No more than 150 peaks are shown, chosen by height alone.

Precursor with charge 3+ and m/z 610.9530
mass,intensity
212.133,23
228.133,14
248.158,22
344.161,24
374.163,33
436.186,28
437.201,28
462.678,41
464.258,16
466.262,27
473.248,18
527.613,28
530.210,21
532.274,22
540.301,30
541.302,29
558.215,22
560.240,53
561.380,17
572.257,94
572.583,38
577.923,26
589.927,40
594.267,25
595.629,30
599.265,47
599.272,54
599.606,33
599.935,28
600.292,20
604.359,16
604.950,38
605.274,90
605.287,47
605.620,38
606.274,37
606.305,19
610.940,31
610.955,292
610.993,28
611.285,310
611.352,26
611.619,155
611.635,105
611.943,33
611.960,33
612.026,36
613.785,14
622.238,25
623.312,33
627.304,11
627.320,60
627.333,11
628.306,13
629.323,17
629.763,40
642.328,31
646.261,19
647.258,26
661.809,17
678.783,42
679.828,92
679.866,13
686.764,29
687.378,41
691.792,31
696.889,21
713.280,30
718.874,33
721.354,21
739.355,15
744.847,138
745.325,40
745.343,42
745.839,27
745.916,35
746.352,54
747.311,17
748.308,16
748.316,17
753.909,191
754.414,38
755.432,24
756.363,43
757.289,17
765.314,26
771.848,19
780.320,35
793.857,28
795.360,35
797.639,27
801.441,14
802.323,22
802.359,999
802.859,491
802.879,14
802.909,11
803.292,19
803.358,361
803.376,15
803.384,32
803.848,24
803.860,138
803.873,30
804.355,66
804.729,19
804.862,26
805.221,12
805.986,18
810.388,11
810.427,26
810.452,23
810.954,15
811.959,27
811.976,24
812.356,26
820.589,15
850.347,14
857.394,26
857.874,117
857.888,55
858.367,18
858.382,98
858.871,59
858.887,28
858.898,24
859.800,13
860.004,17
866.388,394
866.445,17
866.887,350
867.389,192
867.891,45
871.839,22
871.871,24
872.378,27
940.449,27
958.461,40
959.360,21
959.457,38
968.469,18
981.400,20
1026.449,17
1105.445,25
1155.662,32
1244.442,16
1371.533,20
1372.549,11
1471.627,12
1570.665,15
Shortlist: {"VQDMNRETTEYCLTK": 0.99}
Formula: C75H123N21O28S2
Calculated mass: 1829.8288 Da
Mass error: +4.6 ppm
Share of listed intensity explained: 52%
Bonds covered: 9 of 14
Protein match: FAD-binding PCMH-type domain-containing protein (NEF87_004856, A0ABY6I174)
Observed mass: 1829.837 Da
Fragment annotation: 228.133 = b2, 248.158 = y2, 437.201 = b7^2, 464.258 = y4, 594.267 = b10-NH3^2, 604.950 = p-H2O^3, 605.274 = p-NH3^3, 605.287 = p-H2O^3 iso1, 605.620 = p-H2O^3 iso2, 610.955 = p^3, 611.285 = p^3 iso1, 611.619 = p^3 iso2, 613.785 = y10-NH3^2, 627.320 = y5, 744.847 = y12^2, 745.343 = y12^2 iso1, 745.839 = y12^2 iso2, 756.363 = y6, 793.857 = y13-NH3^2, 802.359 = y13^2, 802.859 = y13^2 iso1, 857.394 = y7, 857.874 = y14-NH3^2, 858.382 = y14-NH3^2 iso1, 858.887 = y14-NH3^2 iso2, 866.388 = y14^2, 866.887 = y14^2 iso1, 867.389 = y14^2 iso2, 867.891 = y14^2 iso3, 940.449 = y8-H2O, 958.461 = y8, 959.457 = y8 iso1

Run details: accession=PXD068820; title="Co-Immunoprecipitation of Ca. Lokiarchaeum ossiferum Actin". Taxonomy: Candidatus Lokiarchaeum ossiferum. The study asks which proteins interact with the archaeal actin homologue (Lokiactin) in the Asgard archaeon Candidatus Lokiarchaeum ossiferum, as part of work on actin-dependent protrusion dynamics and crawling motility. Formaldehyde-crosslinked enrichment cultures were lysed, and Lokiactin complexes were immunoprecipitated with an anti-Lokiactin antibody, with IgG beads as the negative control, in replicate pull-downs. The sample: material: formaldehyde-crosslinked cell lysate; treatment: anti-Lokiactin antibody pull-down; extract: immunoprecipitation, on-bead digest. The proteins underwent trypsin digestion. The data come from timsTOF HT.